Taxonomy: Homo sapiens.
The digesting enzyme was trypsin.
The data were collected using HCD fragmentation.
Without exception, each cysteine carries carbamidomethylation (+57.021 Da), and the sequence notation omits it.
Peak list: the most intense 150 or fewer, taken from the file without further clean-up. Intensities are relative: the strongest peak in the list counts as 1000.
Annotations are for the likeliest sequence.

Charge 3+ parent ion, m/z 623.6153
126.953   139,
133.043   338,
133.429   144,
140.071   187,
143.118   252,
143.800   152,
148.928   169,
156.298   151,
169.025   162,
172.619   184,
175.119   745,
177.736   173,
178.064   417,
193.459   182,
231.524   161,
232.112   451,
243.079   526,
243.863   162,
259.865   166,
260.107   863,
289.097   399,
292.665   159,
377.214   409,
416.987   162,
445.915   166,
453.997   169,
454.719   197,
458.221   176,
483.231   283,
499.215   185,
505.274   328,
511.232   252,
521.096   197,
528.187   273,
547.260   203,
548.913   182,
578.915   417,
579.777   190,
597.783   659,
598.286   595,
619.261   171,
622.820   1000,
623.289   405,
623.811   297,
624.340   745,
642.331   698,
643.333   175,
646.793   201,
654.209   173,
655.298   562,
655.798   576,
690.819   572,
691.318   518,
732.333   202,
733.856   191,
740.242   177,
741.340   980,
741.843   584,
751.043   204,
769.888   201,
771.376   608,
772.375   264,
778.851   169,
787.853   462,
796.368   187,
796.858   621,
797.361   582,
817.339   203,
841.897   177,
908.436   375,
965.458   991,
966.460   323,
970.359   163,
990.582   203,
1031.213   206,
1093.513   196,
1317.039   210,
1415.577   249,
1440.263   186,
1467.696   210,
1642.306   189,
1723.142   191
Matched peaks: 175.12 is y_1 | 377.21 is y_3 | 505.27 is y_4 | 642.33 is y_5 | 771.38 is y_6 | 908.44 is y_7 | 454.72 is y_7 2+ | 965.46 is y_8 | 483.23 is y_8 2+ | 1093.51 is y_9 | 547.26 is y_9 2+ | 597.78 is y_10 2+ | 655.30 is y_11 2+ | 690.82 is y_12 2+ | 741.34 is y_13 2+ | 260.11 is b_2 | 732.33 is y_13-H2O 2+ | 796.37 is y_14-H2O 2+ | 796.86 is y_14-NH3 2+ | 232.11 is a_2 | 289.10 is internal CQ | 133.04 is Imm-C(cam) | 598.29 is y_10 2+ isotope | 643.33 is y_5 isotope | 655.80 is y_11 2+ isotope | 691.32 is y_12 2+ isotope | 741.84 is y_13 2+ isotope | 772.38 is y_6 isotope | 797.36 is y_14-NH3 2+ isotope | 966.46 is y_8 isotope
Top candidate: VCQTADTQGHEHQTTR (almost certain)
Mods: only the fixed ones
Calculated monoisotopic mass: 1867.8231 Da
Mass error: +0.5 ppm
Intensity explained: 54%
Cleavages seen: 13 of 15
From protein: Zinc finger protein Rlf (RLF, Q13129)
Protein positions: 1493-1508
Residues the ladder does not order: V1-C2